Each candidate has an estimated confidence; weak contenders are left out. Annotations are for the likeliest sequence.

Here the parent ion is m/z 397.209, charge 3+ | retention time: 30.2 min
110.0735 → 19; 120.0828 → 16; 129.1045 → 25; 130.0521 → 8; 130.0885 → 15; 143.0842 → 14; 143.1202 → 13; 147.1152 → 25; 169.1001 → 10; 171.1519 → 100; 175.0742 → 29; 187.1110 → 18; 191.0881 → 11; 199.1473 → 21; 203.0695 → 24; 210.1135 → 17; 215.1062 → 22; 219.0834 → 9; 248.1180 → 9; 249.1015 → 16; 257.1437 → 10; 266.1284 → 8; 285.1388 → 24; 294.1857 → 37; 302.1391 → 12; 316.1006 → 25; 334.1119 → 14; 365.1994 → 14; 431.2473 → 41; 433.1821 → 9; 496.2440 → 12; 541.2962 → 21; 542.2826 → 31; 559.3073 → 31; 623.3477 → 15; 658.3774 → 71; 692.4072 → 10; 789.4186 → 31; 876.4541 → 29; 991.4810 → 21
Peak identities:
mz,ion
147.1152,y(1)+
294.1857,y(2)+
431.2473,y(3)+
559.3073,y(4)+
658.3774,y(5)+
789.4186,y(6)+
876.4541,y(7)+
991.4810,y(8)+
496.2440,y(8)++
199.1473,b(2)+
129.1045,y(1)-H2O+
130.0885,y(1)-NH3+
541.2962,y(4)-H2O+
542.2826,y(4)-NH3+
171.1519,a(2)+
175.0742,internal-DS-CO
187.1110,internal-VD-CO
191.0881,internal-SM-CO
203.0695,internal-DS
215.1062,internal-VD
219.0834,internal-SM
257.1437,internal-HF-CO
266.1284,internal-QH
285.1388,internal-HF
302.1391,internal-VDS
316.1006,internal-DSM-H2O
334.1119,internal-DSM
365.1994,internal-VQH
433.1821,internal-VDSM
110.0735,imm H
120.0828,imm F
First choice: VVDSMVQHFK (secure)
PTMs: none; Intensity explained: 87%; Taxon: Homo sapiens; Neutral mass: 1188.605 Da

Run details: Organism of origin: Homo sapiens. Fragment ions were generated by HCD.